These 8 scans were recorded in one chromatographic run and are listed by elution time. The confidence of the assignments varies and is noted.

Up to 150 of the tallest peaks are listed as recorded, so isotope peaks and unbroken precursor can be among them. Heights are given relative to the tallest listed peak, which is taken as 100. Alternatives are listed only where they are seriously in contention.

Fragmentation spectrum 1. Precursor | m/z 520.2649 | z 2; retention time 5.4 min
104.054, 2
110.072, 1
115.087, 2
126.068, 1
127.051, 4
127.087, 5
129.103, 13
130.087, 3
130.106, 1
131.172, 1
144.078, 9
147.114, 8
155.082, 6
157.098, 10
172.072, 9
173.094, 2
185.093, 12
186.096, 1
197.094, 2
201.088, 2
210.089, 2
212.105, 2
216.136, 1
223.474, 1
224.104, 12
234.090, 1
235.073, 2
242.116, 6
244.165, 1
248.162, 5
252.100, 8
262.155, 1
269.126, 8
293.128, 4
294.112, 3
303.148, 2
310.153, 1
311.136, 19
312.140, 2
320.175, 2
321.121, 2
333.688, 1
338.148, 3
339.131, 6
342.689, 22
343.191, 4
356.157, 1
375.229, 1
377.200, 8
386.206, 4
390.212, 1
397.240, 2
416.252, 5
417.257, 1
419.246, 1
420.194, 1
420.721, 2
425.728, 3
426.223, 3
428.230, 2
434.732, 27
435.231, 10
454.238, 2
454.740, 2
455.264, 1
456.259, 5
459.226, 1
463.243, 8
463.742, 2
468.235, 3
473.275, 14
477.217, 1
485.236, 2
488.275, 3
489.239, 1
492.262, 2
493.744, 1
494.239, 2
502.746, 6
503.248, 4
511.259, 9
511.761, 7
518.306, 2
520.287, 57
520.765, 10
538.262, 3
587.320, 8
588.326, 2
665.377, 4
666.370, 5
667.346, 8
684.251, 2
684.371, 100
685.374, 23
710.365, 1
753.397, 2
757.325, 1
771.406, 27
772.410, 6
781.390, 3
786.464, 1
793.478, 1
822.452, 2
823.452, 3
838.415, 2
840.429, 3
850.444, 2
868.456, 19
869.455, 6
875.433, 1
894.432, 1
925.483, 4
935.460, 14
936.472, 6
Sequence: NGPSPNGPATK
Chance of being right: 99%
Mods: none | Calculated mass: 1038.5094 Da | Matched intensity: 68% | Cleavages seen: 9 of 10
Peak annotations: 127.087 is internal GP-CO, 129.103 is y1-H2O, 130.087 is y1-NH3, 130.106 is y1-H2O iso1, 144.078 is a2, 147.114 is y1, 155.082 is internal GP, 157.098 is internal PS-CO, 172.072 is b2, 173.094 is internal AT, 185.093 is internal PS, 186.096 is internal PS iso1, 212.105 is internal PN, 224.104 is internal GPS-H2O, 242.116 is internal GPS, 248.162 is y2, 252.100 is b3-NH3, 269.126 is b3, 333.688 is y7-H2O^2, 338.148 is b4-H2O, 339.131 is b4-NH3, 342.689 is y7^2, 343.191 is y7^2 iso1, 356.157 is b4, 377.200 is y8-H2O^2, 386.206 is y8^2, 416.252 is y4, 417.257 is y4 iso1, 425.728 is y9-H2O^2, 426.223 is y9-NH3^2, 434.732 is y9^2, 435.231 is y9^2 iso1, 454.238 is y10-H2O^2, 454.740 is y10-H2O^2 iso1, 455.264 is y5-H2O, 463.243 is y10^2, 463.742 is y10^2 iso1, 473.275 is y5, 511.259 is prec-H2O^2, 511.761 is prec-H2O^2 iso1, 538.262 is internal PNGPAT, 587.320 is y6, 588.326 is y6 iso1, 667.346 is y7-NH3, 684.371 is y7, 685.374 is y7 iso1, 753.397 is y8-H2O, 771.406 is y8, 772.410 is y8 iso1, 850.444 is y9-H2O, 868.456 is y9, 869.455 is y9 iso1, 925.483 is y10

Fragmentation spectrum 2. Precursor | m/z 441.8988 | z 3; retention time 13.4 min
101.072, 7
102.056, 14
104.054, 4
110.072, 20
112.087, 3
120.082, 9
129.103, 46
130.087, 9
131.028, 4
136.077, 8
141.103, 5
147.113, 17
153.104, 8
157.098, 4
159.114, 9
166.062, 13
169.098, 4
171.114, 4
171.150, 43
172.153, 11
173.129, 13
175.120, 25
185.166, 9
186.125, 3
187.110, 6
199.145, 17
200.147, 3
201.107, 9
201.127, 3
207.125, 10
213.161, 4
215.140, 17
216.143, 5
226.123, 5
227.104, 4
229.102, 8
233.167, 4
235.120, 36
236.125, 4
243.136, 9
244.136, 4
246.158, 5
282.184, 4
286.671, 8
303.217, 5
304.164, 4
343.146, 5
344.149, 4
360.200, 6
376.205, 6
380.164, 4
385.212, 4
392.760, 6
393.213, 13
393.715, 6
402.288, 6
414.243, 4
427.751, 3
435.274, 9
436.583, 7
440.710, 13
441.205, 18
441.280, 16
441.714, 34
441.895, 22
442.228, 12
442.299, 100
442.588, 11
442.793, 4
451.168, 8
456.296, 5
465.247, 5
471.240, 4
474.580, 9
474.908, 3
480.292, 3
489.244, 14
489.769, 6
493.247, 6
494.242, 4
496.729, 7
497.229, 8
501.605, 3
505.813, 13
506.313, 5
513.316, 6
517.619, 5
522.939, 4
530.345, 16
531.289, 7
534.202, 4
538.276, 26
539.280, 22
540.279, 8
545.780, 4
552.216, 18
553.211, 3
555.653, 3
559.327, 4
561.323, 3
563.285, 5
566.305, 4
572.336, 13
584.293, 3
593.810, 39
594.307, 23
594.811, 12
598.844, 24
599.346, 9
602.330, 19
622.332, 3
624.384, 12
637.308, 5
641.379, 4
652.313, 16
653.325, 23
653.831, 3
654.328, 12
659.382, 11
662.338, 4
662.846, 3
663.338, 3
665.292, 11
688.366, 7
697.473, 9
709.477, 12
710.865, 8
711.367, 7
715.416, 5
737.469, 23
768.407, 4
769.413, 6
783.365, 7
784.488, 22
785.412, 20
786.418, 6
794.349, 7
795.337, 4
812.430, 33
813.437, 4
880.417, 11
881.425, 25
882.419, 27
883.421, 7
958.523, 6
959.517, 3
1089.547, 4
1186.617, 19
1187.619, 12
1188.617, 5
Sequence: M[Oxidation]YSAT[Dehydrated]LEQVKR
Chance of being right: 25%
Could also be: M[Oxidation]YS[Dehydrated]ATLEQVKR - 10%; anything else - 65%
The site of the modification is ambiguous.
Peak annotations (first sequence): 101.072 is immonium Q, 102.056 is immonium E, 104.054 is immonium M, 112.087 is immonium R-NH3, 136.077 is immonium Y, 175.120 is y1, 303.217 is y2, 402.288 is y3, 451.168 is b4-H2O, 513.316 is y4-NH3, 530.345 is y4, 534.202 is b5-H2O, 552.216 is b5, 637.308 is a6, 641.379 is y5-H2O, 659.382 is y5, 665.292 is b6, 794.349 is b7

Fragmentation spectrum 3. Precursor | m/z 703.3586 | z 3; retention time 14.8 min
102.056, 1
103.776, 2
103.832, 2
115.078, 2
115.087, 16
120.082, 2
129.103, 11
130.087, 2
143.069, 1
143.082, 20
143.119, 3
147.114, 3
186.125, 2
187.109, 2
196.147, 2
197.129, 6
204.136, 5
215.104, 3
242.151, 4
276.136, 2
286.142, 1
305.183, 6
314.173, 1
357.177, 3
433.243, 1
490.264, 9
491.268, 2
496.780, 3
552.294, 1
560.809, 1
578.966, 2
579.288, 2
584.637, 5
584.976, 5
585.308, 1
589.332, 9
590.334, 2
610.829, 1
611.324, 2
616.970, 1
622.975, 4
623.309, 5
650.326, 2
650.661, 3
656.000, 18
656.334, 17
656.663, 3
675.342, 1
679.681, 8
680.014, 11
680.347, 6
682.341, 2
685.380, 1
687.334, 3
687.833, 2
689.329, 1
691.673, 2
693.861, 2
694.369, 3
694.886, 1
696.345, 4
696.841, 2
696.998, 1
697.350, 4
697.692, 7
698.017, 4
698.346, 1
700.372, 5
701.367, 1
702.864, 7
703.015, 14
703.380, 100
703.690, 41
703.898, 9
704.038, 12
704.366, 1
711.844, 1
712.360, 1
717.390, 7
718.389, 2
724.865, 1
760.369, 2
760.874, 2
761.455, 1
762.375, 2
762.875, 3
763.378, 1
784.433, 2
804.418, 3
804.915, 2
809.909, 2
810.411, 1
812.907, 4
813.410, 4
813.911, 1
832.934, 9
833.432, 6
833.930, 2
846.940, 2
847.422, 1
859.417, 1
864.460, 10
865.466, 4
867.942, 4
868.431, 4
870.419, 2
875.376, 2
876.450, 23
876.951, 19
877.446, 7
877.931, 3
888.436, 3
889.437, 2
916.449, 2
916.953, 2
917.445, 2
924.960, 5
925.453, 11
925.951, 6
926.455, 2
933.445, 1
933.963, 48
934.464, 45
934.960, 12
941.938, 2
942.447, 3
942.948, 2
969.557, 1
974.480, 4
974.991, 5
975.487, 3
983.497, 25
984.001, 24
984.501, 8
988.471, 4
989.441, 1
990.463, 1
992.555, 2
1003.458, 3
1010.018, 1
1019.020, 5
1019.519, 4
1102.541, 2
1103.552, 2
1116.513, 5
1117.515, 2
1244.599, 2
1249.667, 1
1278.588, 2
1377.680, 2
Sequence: AAVDSGW[Oxidation]REQKFQVGQTGK
Chance of being right: 70%
Could also be: anything else - 30%
Peak annotations: 102.056 is immonium E, 115.087 is a2, 120.082 is immonium F, 129.103 is y1-H2O, 130.087 is y1-NH3, 143.082 is b2, 147.114 is y1, 186.125 is y2-H2O, 187.109 is y2-NH3, 204.136 is y2, 215.104 is internal VD, 242.151 is b3, 276.136 is internal FQ, 286.142 is internal AVD, 305.183 is y3, 357.177 is b4, 433.243 is y4, 490.264 is y5, 491.268 is y5 iso1, 496.780 is y9^2, 552.294 is y10-NH3^2, 560.809 is y10^2, 589.332 is y6, 590.334 is y6 iso1, 622.975 is y16^3, 623.309 is y16^3 iso1, 656.000 is y17^3, 656.334 is y17^3 iso1, 656.663 is y17^3 iso2, 679.681 is y18^3, 680.014 is y18^3 iso1, 680.347 is y18^3 iso2, 687.334 is b12-H2O^2, 687.833 is b12-H2O^2 iso1, 694.369 is y12-H2O^2, 696.345 is b12^2, 696.841 is b12^2 iso1, 697.350 is prec-H2O^3, 697.692 is prec-NH3^3, 700.372 is y7-NH3, 717.390 is y7, 718.389 is y7 iso1, 760.369 is b13^2, 760.874 is b13^2 iso1, 804.418 is y13^2, 804.915 is y13^2 iso1, 809.909 is b14^2, 810.411 is b14^2 iso1, 832.934 is y14^2, 833.432 is y14^2 iso1, 833.930 is y14^2 iso2, 847.422 is y8-NH3, 859.417 is b8, 864.460 is y8, 865.466 is y8 iso1, 867.942 is y15-NH3^2, 876.450 is y15^2, 876.951 is y15^2 iso1, 877.446 is y15^2 iso2, 924.960 is y16-H2O^2, 925.453 is y16-NH3^2, 925.951 is y16-NH3^2 iso1, 926.455 is y16-NH3^2 iso2, 933.963 is y16^2, 934.464 is y16^2 iso1, 934.960 is y16^2 iso2, 974.480 is y17-H2O^2, 983.497 is y17^2, 984.001 is y17^2 iso1, 984.501 is y17^2 iso2, 992.555 is y9, 1010.018 is y18-H2O^2, 1019.020 is y18^2, 1019.519 is y18^2 iso1, 1116.513 is b10, 1117.515 is b10 iso1, 1244.599 is b11, 1249.667 is y11

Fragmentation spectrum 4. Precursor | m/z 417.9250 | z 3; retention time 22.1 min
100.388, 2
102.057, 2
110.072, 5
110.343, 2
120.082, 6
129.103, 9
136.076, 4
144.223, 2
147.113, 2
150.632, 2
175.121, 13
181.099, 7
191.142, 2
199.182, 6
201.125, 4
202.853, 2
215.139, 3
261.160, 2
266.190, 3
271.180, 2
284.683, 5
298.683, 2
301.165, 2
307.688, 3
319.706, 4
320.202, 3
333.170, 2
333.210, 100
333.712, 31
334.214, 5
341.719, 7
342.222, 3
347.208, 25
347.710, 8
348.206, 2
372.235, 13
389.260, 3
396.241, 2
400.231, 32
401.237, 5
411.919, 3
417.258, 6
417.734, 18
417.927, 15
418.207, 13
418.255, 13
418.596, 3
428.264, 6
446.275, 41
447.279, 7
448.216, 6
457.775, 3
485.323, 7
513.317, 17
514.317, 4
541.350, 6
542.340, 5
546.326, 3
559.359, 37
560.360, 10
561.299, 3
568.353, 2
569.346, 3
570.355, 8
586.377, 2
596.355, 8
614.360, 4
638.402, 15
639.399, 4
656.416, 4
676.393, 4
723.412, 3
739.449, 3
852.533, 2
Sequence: none found

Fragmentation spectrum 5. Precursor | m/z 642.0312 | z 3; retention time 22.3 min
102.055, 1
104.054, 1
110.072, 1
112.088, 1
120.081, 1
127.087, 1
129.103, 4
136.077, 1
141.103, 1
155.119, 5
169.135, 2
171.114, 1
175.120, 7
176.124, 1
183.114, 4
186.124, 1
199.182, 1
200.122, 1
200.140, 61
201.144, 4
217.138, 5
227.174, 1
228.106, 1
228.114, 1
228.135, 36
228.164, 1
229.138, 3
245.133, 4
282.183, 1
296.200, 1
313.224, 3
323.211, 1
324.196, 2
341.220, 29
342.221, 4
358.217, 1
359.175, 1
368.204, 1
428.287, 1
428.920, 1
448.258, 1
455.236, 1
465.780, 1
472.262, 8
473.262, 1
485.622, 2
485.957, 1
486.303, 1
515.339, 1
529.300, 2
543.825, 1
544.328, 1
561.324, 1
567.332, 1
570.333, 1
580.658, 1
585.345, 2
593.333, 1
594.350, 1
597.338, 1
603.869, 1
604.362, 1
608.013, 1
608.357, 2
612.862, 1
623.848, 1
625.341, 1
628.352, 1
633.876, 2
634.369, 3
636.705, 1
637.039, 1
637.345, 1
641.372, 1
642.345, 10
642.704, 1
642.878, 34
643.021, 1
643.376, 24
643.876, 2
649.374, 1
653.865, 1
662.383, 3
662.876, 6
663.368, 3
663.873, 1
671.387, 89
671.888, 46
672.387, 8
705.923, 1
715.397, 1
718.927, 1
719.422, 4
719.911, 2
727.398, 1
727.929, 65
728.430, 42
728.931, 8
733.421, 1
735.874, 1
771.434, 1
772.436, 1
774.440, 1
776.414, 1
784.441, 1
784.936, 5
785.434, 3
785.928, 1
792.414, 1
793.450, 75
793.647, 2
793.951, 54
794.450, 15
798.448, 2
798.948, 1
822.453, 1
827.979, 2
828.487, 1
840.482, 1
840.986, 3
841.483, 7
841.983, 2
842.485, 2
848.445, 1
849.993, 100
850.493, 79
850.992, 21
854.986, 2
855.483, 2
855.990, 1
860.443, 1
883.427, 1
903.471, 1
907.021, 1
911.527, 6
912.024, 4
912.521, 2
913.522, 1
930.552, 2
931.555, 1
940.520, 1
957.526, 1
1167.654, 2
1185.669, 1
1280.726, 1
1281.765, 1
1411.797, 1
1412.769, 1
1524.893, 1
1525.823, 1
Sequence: NILM[Oxidation]IGPT[Dehydrated]GVGKTEIARR
Chance of being right: 85%
Could also be: anything else - 15%
Mods: oxidation on M4 and dehydration on T8 | Calculated mass: 1923.0724 Da | Matched intensity: 17% | Cleavages seen: 10 of 17
Peak annotations: 102.055 is immonium E, 104.054 is immonium M, 112.088 is immonium R-NH3, 175.120 is y1, 176.124 is y1 iso1, 200.140 is a2, 201.144 is a2 iso1, 228.135 is b2, 229.138 is b2 iso1, 313.224 is a3, 323.211 is b3-H2O, 324.196 is b3-NH3, 341.220 is b3, 342.221 is b3 iso1, 465.780 is y8^2, 515.339 is y4, 543.825 is y10^2, 544.328 is y10^2 iso1, 585.345 is y11^2, 633.876 is y12^2, 653.865 is y13-NH3^2, 662.383 is y13^2, 718.927 is y14^2, 930.552 is y8, 931.555 is y8 iso1

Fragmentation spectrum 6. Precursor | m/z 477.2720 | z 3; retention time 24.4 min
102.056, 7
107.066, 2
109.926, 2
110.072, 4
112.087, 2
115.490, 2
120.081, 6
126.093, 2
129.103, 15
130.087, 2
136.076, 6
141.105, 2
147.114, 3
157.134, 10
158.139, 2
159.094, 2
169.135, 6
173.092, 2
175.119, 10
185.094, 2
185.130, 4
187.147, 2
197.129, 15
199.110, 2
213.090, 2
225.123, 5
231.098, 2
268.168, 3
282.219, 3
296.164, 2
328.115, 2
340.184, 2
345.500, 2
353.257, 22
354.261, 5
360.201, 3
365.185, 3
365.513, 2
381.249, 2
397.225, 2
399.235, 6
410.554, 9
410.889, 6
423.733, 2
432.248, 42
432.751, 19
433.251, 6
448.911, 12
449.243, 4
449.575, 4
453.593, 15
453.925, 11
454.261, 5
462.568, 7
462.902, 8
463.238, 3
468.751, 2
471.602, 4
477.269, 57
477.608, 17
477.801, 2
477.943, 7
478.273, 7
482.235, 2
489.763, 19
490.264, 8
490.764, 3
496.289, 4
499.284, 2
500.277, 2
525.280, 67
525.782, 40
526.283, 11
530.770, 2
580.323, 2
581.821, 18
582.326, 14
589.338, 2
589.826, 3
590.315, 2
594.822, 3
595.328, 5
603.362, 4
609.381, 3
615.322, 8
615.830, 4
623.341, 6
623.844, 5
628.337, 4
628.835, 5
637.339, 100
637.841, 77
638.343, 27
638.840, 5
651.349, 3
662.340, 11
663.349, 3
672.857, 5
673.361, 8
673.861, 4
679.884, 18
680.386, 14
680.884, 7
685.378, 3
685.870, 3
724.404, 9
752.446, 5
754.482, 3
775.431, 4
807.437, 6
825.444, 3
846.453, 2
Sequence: AIT[Dehydrated]LADAIYRGQR
Chance of being right: 90%
Mods: dehydration on T3 | Calculated mass: 1428.7837 Da | Matched intensity: 52% | Cleavages seen: 9 of 12
Peak annotations: 112.087 is immonium R-NH3, 136.076 is immonium Y, 157.134 is a2, 158.139 is a2 iso1, 175.119 is y1, 185.130 is b2, 268.168 is b3, 340.184 is y5^2, 353.257 is a4, 354.261 is a4 iso1, 360.201 is y3, 381.249 is b4, 423.733 is y7-NH3^2, 432.248 is y7^2, 432.751 is y7^2 iso1, 433.251 is y7^2 iso2, 453.593 is y12^3, 453.925 is y12^3 iso1, 454.261 is y12^3 iso2, 471.602 is prec-NH3^3, 477.269 is prec^3, 477.608 is prec^3 iso1, 477.943 is prec^3 iso2, 478.273 is prec^3 iso3, 489.763 is y8^2, 490.264 is y8^2 iso1, 490.764 is y8^2 iso2, 525.280 is y9^2, 525.782 is y9^2 iso1, 526.283 is y9^2 iso2, 581.821 is y10^2, 582.326 is y10^2 iso1, 623.341 is y11^2, 623.844 is y11^2 iso1, 662.340 is y5-NH3, 663.349 is y5-NH3 iso1, 679.884 is y12^2, 680.386 is y12^2 iso1, 680.884 is y12^2 iso2, 775.431 is y6-NH3, 846.453 is y7-NH3

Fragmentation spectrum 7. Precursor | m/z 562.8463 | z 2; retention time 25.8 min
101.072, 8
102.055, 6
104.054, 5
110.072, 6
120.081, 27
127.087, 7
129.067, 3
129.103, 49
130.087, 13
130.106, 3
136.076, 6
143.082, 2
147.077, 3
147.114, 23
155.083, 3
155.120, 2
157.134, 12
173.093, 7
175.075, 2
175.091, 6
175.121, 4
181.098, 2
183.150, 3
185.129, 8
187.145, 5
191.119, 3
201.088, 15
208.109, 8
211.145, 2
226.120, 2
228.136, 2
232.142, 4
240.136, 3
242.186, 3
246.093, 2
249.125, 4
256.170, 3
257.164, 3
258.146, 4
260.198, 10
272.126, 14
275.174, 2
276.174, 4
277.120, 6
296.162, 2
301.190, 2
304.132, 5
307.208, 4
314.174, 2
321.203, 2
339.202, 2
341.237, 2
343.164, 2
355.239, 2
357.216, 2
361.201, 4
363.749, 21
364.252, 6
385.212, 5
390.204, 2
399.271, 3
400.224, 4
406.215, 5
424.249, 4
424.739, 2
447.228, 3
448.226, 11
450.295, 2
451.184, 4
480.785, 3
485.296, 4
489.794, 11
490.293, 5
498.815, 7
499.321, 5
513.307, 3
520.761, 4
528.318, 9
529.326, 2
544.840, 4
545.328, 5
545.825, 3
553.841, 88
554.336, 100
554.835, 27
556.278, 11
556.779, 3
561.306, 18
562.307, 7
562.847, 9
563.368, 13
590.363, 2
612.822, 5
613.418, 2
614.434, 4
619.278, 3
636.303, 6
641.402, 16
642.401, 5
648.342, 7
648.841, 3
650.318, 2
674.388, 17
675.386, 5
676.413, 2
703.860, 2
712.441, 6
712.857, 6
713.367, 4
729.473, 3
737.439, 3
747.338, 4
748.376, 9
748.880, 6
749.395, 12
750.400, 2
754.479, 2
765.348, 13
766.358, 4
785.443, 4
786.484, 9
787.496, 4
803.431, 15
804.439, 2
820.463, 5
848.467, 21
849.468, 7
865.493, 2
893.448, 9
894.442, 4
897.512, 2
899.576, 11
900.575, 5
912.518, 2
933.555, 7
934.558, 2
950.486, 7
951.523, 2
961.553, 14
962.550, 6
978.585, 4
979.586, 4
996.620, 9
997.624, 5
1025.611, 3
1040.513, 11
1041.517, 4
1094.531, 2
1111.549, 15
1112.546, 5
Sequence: QPLGDRVVIK
Chance of being right: 99%
Mods: none | Calculated mass: 1123.6713 Da | Matched intensity: 46% | Cleavages seen: 7 of 9
Peak annotations: 101.072 is a1, 129.103 is y1-H2O, 130.087 is y1-NH3, 130.106 is y1-H2O iso1, 147.114 is y1, 183.150 is internal PL-CO, 208.109 is b2-H2O, 211.145 is internal PL, 226.120 is b2, 242.186 is y2-H2O, 260.198 is y2, 339.202 is b3, 424.249 is b8-H2O^2, 424.739 is b8-NH3^2, 450.295 is y8^2, 480.785 is b9-H2O^2, 489.794 is b9^2, 490.293 is b9^2 iso1, 498.815 is y9^2, 499.321 is y9^2 iso1, 553.841 is prec-H2O^2, 554.336 is prec-NH3^2, 554.835 is prec-NH3^2 iso1, 562.847 is prec^2, 614.434 is y5, 650.318 is b6-NH3, 712.441 is y6-NH3, 729.473 is y6, 749.395 is b7-NH3, 750.400 is b7-NH3 iso1, 786.484 is y7, 848.467 is b8-NH3, 849.468 is b8-NH3 iso1, 865.493 is b8, 899.576 is y8, 900.575 is y8 iso1, 961.553 is b9-NH3, 962.550 is b9-NH3 iso1, 978.585 is b9, 979.586 is b9 iso1, 996.620 is y9, 997.624 is y9 iso1

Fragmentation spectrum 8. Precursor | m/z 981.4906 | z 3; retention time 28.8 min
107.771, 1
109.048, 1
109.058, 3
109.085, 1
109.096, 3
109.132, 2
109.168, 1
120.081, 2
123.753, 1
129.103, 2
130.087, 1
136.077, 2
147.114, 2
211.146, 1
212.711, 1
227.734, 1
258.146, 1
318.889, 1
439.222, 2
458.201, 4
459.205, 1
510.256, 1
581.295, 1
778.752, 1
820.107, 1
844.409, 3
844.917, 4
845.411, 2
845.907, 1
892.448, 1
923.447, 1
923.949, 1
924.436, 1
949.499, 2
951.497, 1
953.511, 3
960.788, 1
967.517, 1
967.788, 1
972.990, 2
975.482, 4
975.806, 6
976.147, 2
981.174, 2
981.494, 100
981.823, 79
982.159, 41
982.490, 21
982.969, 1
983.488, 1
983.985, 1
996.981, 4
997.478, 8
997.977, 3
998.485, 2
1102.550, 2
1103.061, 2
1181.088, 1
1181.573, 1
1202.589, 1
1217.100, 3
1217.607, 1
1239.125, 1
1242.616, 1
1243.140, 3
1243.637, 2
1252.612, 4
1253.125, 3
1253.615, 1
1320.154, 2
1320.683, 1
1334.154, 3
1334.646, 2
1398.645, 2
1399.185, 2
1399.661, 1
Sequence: REGDALPVSAFSGREDGTFPLGTAAYEK selected as M+1
Chance of being right: 40%
Could also be: anything else - 60%
Peak annotations: 120.081 is immonium F, 129.103 is y1-H2O, 130.087 is y1-NH3, 136.077 is immonium Y, 147.114 is y1, 258.146 is y2-H2O, 439.222 is y3, 458.201 is b4, 459.205 is b4 iso1, 510.256 is y4, 581.295 is y5, 844.409 is b16^2, 844.917 is b16^2 iso1, 845.411 is b16^2 iso2, 845.907 is b16^2 iso3, 923.447 is b18^2, 923.949 is b18^2 iso1, 949.499 is y9, 975.482 is prec-NH3^3, 996.981 is b19^2, 997.478 is b19^2 iso1, 997.977 is b19^2 iso2, 998.485 is b19^2 iso3, 1181.088 is b23^2, 1242.616 is y24^2, 1320.154 is y26-NH3^2

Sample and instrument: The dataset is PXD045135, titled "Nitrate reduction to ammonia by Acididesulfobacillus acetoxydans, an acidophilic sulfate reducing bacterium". The material is from Acididesulfobacillus acetoxydans. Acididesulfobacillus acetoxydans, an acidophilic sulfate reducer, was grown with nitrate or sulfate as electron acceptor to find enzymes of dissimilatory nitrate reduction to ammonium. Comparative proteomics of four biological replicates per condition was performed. Conditions of this sample: strain: DSM 29876; material: cells; medium: anoxic basal medium with glycerol and yeast extract; time: mid-exponential phase; treatment: sulfate as electron acceptor (20 mM sulfate). Protein cleavage by trypsin. Spectra were acquired by HCD fragmentation; the instrument was Orbitrap Exploris 480.